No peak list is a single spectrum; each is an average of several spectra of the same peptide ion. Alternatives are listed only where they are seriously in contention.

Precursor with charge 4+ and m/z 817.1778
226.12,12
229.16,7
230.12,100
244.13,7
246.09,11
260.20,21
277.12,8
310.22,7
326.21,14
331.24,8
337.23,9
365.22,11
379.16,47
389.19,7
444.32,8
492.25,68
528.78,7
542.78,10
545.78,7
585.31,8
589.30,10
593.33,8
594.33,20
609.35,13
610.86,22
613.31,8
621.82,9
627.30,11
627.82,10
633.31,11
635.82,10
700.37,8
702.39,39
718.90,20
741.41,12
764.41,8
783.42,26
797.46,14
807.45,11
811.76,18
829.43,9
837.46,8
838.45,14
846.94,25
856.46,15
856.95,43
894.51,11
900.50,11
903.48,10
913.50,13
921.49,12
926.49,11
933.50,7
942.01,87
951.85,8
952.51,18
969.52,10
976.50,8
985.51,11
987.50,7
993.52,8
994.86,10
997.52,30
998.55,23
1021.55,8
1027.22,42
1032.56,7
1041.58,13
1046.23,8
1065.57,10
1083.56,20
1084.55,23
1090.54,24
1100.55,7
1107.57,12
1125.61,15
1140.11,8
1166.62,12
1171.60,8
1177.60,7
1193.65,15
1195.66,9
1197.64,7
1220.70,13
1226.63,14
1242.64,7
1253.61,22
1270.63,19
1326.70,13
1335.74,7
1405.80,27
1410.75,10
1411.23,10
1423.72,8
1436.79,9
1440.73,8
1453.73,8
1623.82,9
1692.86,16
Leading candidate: WPEIRVPDNYIGLFETDSGFLRSELAIK
Confidence: almost certain, 99%
Formula: C151H229N37O44
Calculated mass: 3264.6819 Da
Matched intensity: 34%
Order taken from the database: I4-D8, S18-E24, I27-K28
Marked peaks: 260.20 -> y2 +IK, 331.24 -> y3 +A, 444.32 -> y4 +L, 1220.70 -> y11, 610.86 -> y11²⁺, 1335.74 -> y12 +D, 1436.79 -> y13 +T, 718.90 -> y13²⁺, 783.42 -> y14²⁺ +E, 856.95 -> y15²⁺ +F, 913.50 -> y16²⁺ +L, 942.01 -> y17²⁺ +G, 998.55 -> y18²⁺ +I, 951.85 -> y25³⁺, 994.86 -> y26³⁺ +E, 1027.22 -> y27³⁺ +P, 993.52 -> b8, 1107.57 -> b9 +N, 1270.63 -> b10 +Y, 635.82 -> b10²⁺, 1440.73 -> b12 +IG, 933.50 -> y17-NH3²⁺, 764.41 -> b6-NH3, 976.50 -> b8-NH3, 1090.54 -> b9-NH3, 545.78 -> b9-NH3²⁺, 1253.61 -> b10-NH3, 627.30 -> b10-NH3²⁺, 1423.72 -> b12-NH3, 1242.64 -> a10

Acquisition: This one is from Escherichia coli. MS2 fragmentation method: HCD.